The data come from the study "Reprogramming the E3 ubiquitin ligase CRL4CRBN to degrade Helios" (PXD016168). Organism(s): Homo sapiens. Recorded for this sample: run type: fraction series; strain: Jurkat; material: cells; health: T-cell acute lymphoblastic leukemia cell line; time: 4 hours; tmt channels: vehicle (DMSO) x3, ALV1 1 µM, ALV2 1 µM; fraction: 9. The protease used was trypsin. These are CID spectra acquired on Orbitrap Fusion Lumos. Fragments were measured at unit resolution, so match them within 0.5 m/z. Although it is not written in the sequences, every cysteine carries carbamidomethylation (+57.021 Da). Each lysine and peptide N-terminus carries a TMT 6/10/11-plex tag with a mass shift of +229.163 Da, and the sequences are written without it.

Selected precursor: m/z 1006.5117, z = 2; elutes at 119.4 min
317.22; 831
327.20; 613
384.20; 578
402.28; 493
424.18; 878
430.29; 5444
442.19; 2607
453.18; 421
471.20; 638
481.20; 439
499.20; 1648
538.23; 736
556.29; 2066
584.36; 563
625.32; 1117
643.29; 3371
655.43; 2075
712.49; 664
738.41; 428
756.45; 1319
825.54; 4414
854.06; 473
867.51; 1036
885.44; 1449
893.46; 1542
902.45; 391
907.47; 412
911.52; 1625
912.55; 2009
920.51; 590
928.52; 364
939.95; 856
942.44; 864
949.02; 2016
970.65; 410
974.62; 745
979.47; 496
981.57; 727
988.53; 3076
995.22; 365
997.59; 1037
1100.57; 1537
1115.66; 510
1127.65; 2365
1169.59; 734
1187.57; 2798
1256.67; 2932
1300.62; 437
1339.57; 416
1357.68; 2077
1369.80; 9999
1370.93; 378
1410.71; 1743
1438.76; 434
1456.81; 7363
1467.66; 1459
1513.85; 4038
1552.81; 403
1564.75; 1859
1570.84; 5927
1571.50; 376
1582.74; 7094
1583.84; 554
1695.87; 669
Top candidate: SLPGAGLSSQELSGGPGDGP
Conf.: confident
Elemental formula: C82[13C]4H139N22[15N]O32
Monoisotopic mass: 2011.0061 Da
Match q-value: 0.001
Precursor neutral mass: 2011.009 Da
Termini: one end was not made by the enzyme
Residues whose order the peaks leave open: P3-G4, S9-Q10, P16-P20
Peak labels: b1 = 317.22; y4-H2O = 327.20; a2 = 402.28; y5-H2O = 424.18; b2 = 430.29; y5 = 442.19; y6-H2O = 481.20; y6 = 499.20; y7-H2O = 538.23; y7 = 556.29; b4 = 584.36; y8-H2O = 625.32; y8 = 643.29; b5 = 655.43; b6 = 712.49; y9-H2O = 738.41; y9 = 756.45; b7 = 825.54; y10 = 885.44; b8 = 912.55; b9-H2O = 981.57; precursor-H2O++ = 997.59; y12 = 1100.57; b10 = 1127.65; y13-H2O = 1169.59; y13 = 1187.57; b11 = 1256.67; y14 = 1300.62; y15-H2O = 1339.57; y15 = 1357.68; b12 = 1369.80; b12 iso1 = 1370.93; y16-H2O = 1410.71; b13-H2O = 1438.76; b13 = 1456.81; y17-H2O = 1467.66; b14 = 1513.85; b15-H2O = 1552.81; y18-H2O = 1564.75; b15 = 1570.84; y18 = 1582.74; y18 iso1 = 1583.84; y19 = 1695.87